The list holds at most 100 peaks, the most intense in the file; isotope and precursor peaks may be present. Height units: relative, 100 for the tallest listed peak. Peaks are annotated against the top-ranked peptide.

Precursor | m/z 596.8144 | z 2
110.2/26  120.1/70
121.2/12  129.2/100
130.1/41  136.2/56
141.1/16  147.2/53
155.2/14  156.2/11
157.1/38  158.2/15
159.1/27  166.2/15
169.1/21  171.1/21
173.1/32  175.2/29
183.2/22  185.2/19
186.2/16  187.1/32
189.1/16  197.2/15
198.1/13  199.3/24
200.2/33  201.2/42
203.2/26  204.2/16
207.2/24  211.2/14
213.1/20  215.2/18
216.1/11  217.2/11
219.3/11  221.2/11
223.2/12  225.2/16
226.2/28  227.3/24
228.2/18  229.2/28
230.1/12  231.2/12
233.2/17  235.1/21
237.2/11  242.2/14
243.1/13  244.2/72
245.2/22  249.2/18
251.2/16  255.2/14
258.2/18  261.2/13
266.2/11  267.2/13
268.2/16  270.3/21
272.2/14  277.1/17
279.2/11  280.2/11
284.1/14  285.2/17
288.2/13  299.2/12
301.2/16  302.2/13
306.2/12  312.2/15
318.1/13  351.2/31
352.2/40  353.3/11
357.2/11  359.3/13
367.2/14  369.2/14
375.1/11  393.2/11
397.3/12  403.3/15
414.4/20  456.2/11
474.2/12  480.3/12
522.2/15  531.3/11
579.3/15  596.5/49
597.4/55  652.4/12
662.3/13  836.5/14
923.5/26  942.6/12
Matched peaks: y1 (147.2), y2 (244.2), y4 (414.4), y9 (923.5), b2 (157.1), b3 (270.3), y2-H2O (226.2), a2 (129.2), a3 (242.2), b4 or y3 (357.2), y8 or b9 (836.5), imm. Y (136.2)
Ranking: {"GVLSDGSYGIPK": "99%"}
Formula: C53H85N13O18
Calculated mass: 1191.6136 Da
Share of listed intensity explained: 22%
Backbone bonds with an ion: 5 of 11
Observed mass: 1191.614 Da
Cleavage: one end was not made by the enzyme

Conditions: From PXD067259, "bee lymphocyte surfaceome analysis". The sample was obtained from Apis mellifera. Conditions of this sample: material: hemocytes; extract: cell-surface tryptic shaving peptides. The peptides come from proteins digested with trypsin. The measurements used Orbitrap Exploris 240 as the mass spectrometer and HCD for fragmentation. Fragments were measured at unit resolution, so match them within 0.5 m/z.